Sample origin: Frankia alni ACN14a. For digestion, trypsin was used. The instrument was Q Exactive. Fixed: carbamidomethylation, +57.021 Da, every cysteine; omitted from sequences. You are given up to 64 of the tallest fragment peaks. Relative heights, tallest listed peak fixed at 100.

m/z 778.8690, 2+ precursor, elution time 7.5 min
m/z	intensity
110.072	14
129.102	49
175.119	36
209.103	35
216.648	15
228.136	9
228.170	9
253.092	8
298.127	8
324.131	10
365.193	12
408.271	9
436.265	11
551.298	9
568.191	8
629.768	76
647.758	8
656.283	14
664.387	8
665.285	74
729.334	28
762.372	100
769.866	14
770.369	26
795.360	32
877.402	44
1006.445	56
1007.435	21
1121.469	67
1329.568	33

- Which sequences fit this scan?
  VKAHDEN(deam)GTTGVGDR (confidence 99%)

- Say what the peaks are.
  y1 at 175.119, y8 at 762.372, y9 at 877.402, y10 at 1006.445, y11 at 1121.469, y12(2+) at 629.768, y13 at 1329.568, y13(2+) at 665.285, y14(2+) at 729.334, b2 at 228.170, b4 at 436.265, b5 at 551.298, b7 at 795.360, y13-H2O(2+) at 656.283, a4 at 408.271, precursor-H2O(2+) at 769.866, int. AH at 209.103, int. HD at 253.092, int. AHD at 324.131, immonium H at 110.072, precursor-H2O(2+)+i at 770.369

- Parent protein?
  Small ribosomal subunit protein uS17 (rpsQ, Q0RRR2), residues 66 to 80.

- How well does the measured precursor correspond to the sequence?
  Against the calculated m/z of 778.8686, the error is +0.5 ppm.